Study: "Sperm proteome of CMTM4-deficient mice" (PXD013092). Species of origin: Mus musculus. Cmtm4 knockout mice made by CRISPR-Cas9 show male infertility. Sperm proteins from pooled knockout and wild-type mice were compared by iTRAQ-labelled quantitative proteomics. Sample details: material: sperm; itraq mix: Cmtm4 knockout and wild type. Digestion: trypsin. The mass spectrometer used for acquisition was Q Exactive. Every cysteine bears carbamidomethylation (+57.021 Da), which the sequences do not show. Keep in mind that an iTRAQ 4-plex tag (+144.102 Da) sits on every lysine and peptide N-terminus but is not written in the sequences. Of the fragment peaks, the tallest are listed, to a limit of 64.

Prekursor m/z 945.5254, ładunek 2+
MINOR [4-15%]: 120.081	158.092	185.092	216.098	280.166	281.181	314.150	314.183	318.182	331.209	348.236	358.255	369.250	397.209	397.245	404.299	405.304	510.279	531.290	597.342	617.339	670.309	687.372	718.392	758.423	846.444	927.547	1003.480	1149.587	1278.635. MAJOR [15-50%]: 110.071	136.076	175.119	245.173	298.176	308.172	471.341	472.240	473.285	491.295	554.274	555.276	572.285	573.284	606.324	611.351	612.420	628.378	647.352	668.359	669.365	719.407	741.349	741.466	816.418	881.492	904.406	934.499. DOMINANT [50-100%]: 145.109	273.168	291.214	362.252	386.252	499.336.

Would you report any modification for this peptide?
None.

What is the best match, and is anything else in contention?
QLLLESQSQLDEAK (prob. 99%)

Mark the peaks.
291.214 y1
273.168 b1
499.336 b3
386.252 b2
145.109 whole tag
362.252 y2
491.295 y3
473.285 y3-H2O
471.341 a3
612.420 b4
606.324 y4
934.499 y7
245.173 a1
741.466 b5
719.407 y5
216.098 internal-SQ
1278.635 y10
1149.587 y9
358.255 a2

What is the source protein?
Ribosome-binding protein 1 (Rrbp1, Q99PL5), residues 1427 to 1440.